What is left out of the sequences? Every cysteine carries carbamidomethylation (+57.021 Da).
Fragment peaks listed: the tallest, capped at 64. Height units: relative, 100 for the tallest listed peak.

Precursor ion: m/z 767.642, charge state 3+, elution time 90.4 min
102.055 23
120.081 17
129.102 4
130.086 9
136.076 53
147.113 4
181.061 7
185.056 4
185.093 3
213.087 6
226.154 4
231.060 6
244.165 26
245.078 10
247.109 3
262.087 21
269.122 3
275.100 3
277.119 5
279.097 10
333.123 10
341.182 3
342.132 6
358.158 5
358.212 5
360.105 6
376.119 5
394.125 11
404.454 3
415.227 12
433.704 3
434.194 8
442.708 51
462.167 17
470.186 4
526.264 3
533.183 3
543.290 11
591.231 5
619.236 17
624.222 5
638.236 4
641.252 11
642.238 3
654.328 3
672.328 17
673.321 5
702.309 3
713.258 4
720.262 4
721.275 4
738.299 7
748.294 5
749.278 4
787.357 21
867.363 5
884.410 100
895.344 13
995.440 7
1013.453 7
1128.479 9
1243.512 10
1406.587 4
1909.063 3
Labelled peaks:
147.113 → y1 +K
244.165 → y2 +P
358.212 → y3 +N
415.227 → y4 +G
543.290 → y5 +Q
672.328 → y6 +E
787.357 → y7 +D
884.410 → y8 +P
442.708 → y8(2+)
1013.453 → y9 +E
1128.479 → y10 +D
1243.512 → y11 +D
1406.587 → y12 +Y
262.087 → b2 +NM(+15.99)
333.123 → b3 +A
619.236 → b5 +E(+14.02)E(+14.02)
895.344 → b7 +FE
129.102 → y1-H2O
130.086 → y1-NH3
226.154 → y2-H2O
341.182 → y3-NH3
526.264 → y5-NH3
654.328 → y6-H2O
433.704 → y8-H2O(2+)
434.194 → y8-NH3(2+)
995.440 → y9-H2O
269.122 → b3-CH4SO
702.309 → b6-CH4SO
748.294 → b6-H2O
749.278 → b6-NH3
185.093 → int PD-CO
213.087 → int PD
231.060 → int DD
245.078 → int DE
277.119 → int FE
279.097 → int YD
342.132 → int DEP
358.158 → int AE(+14.02)E(+14.02)
360.105 → int DDE
394.125 → int YDD
470.186 → int PDEQ
641.252 → int PDEQGN
102.055 → imm. E
120.081 → imm. F
136.076 → imm. Y
Rank 1: NM(+15.99)AE(+14.02)E(+14.02)FEYDDEPDEQGNPK
Estimated confidence: fairly high
Modified residues: oxidation on M2, methylation on E4 and methylation on E5
Monoisotopic mass: 2299.9063 Da
Intensity explained: 86%
From protein: Cytochrome c1, heme protein, mitochondrial (CYT1, P07143)
Residues: 127-145
Measured neutral mass: 2299.904 Da

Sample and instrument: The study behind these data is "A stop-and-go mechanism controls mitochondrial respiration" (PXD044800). The sample originates from Saccharomyces cerevisiae. Proteins were subjected to digestion with trypsin. The instrument used was Orbitrap Exploris 480.